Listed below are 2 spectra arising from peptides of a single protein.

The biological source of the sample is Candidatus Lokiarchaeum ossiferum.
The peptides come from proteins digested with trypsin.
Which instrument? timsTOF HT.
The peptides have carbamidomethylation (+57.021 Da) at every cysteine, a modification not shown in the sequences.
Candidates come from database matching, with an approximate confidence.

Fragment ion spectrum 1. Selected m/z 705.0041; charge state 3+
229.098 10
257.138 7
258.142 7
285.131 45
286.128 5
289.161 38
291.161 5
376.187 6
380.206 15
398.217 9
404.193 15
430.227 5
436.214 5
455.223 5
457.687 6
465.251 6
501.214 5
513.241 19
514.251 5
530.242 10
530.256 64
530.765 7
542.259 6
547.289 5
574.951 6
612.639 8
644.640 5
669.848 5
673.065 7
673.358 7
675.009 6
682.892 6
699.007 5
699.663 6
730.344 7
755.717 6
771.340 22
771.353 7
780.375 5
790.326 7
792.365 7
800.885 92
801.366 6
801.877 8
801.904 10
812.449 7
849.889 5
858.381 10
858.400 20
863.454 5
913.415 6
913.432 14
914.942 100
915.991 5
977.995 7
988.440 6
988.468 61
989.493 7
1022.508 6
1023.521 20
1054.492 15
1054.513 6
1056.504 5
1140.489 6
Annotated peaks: 289.161 is y2 +NR | 404.193 is y3 +D | 790.326 is y6 +PCE | 530.256 is y8++ +IR | 800.885 is y13++ | 858.400 is y14++ +D | 914.942 is y15++ +L | 988.468 is y16++ +F | 285.131 is b2 +HF | 398.217 is b3 +L | 513.241 is b4 +D | 1054.513 is b9 | 792.365 is y13-NH3++ | 849.889 is y14-NH3++ | 380.206 is b3-H2O | 257.138 is a2 | 699.007 is precursor-H2O+++ | 376.187 is internal FLD
Matches:
#1 HFLDPMVVDIRPCEDNR | 99%

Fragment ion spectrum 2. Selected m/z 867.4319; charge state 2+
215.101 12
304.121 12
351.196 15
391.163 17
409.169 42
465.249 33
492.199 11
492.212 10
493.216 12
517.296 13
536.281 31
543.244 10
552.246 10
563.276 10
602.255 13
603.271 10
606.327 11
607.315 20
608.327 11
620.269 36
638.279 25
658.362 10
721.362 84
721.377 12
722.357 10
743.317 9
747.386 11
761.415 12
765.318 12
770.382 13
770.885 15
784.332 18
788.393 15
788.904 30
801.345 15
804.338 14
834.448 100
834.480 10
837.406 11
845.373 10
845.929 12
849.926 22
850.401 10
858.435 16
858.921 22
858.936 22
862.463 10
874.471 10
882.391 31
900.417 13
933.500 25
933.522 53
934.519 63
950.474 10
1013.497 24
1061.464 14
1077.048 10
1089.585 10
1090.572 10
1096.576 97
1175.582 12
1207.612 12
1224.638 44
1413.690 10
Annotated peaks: 465.249 is y5 | 536.281 is y6 +A | 607.315 is y7 +A | 721.362 is y8 +N | 834.448 is y9 +I | 933.522 is y10 +V | 1096.576 is y11 +Y | 1224.638 is y12 +Q | 788.393 is y15++ +YST | 409.169 is b4 | 638.279 is b6 +TQ | 801.345 is b7 +Y | 900.417 is b8 +V | 1013.497 is b9 +I | 1207.612 is y12-NH3 | 391.163 is b4-H2O | 492.212 is b5-H2O | 620.269 is b6-H2O | 882.391 is b8-H2O | 858.435 is precursor-H2O++ | 858.921 is precursor-NH3++ | 858.936 is precursor-H2O++ iso1 | 934.519 is y10 iso1
Matches:
#1 GTYSTQYVINAAGGFGK | 99%

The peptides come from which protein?
D-amino acid dehydrogenase (NEF87_004804, A0ABY6HYB0).

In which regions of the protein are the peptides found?
GTYSTQYVINAAGGFGK (191-207), HFLDPMVVDIRPCEDNR (234-250).

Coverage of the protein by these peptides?
Of the 388 residues in the protein, the peptides cover 34, or 9%.